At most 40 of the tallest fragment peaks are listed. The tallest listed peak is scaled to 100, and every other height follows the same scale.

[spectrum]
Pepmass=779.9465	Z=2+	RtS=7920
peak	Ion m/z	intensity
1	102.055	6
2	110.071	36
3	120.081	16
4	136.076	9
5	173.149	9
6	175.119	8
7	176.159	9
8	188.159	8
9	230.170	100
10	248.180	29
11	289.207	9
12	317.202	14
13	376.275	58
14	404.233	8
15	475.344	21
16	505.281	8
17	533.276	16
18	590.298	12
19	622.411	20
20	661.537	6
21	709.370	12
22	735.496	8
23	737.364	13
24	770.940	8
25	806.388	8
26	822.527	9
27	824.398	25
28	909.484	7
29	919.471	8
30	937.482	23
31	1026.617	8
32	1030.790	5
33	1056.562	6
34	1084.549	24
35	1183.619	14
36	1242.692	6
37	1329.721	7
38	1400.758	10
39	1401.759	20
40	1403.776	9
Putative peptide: [TMT6plex]-SSEGFSLFVK[TMT6plex]
Probability correct: 0.99
Mods: a TMT 6/10/11-plex tag on the N-terminus and a TMT 6/10/11-plex tag on K10
Chemical formula: C67[13C]8H117N13[15N]2O20
Theoretical neutral mass: 1557.8808 Da
Mass error: -1.5 ppm
Backbone bonds with an ion: 9 of 9
Observed mass: 1557.878 Da
Order not shown by the fragments: none
Fragment annotation: y1 376.275 | y2 475.344 | y3 622.411 | y4 735.496 | y5 822.527 | y7 1026.617 | y9 1242.692 | b1 317.202 | b2 404.233 | b3 533.276 | b4 590.298 | b5 737.364 | b6 824.398 | b7 937.482 | b8 1084.549 | b9 1183.619 | b6-H2O 806.388 | b7-H2O 919.471 | a1 289.207 | a3 505.281 | a5 709.370 | a7 909.484 | a8 1056.562 | p-H2O++ 770.940 | immonium E 102.055 | immonium F 120.081 | cleaved tag 230.170

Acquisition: The biological source of the sample is Mus musculus. Conditions of this sample: material: primary lung fibroblasts; tmt channels: control, hypoosmotic, hyperosmotic, low temperature, high temperature (duplicates) mixed in one run. The enzyme used for digestion was trypsin. Instrument and fragmentation method: Q Exactive, HCD.